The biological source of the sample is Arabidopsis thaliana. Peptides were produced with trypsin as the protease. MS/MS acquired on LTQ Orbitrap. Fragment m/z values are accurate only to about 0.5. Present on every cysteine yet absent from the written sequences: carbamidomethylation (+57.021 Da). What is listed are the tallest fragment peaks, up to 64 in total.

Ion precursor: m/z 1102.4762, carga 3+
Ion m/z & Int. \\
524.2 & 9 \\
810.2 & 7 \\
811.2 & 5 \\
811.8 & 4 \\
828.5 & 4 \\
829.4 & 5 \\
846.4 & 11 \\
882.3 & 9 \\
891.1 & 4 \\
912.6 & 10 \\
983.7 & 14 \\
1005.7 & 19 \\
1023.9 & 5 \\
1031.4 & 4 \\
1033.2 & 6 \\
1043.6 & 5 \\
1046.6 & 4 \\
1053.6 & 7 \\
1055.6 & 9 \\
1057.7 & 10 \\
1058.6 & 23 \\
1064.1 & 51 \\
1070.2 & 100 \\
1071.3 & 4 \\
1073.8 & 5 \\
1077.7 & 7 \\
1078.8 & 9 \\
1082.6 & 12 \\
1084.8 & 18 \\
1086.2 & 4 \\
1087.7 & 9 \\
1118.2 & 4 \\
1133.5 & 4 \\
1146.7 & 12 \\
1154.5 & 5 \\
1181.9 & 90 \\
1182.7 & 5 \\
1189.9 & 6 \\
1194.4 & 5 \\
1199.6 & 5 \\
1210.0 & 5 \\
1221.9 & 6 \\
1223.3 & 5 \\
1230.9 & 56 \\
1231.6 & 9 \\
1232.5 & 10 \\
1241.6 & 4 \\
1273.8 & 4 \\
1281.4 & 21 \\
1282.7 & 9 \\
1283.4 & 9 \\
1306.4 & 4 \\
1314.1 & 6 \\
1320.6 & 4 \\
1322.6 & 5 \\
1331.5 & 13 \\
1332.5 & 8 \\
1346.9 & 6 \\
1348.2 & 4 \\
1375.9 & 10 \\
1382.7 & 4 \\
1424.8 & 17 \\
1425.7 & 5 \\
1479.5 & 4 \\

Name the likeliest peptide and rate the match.
LSQEGETTPAS(ph)DGETCHLAEETASSLSYVR - 95%

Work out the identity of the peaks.
524.2 is y4; 983.7 is y9; 1241.6 is y11 +EE; 912.6 is y16²⁺; 1005.7 is y18²⁺ +GE; 1146.7 is y20²⁺ +S(ph)D; 1230.9 is y22²⁺ +PA; 1281.4 is y23²⁺ +T; 1331.5 is y24²⁺ +T; 1424.8 is y26²⁺ +GE; 846.4 is b8; 1033.2 is b19²⁺; 1375.9 is y26-H3PO4²⁺; 829.4 is b8-NH3; 882.3 is y8 or y24-H2O³⁺; 1181.9 is y21²⁺ or y22-H3PO4²⁺; 1282.7 is b24-H2O²⁺ or y24-H3PO4²⁺; 1070.2 is p-H3PO4³⁺

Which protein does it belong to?
Chromatin structure-remodeling complex protein SYD (SYD, F4IHS2), residues 2017 to 2046; it is shared, with other genes numbering 4.

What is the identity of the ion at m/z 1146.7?
m/z 1146.7 is labelled y20²⁺, which refers to the last 20 residues (SDGETCHLAEETASSLSYVR), charge 2+.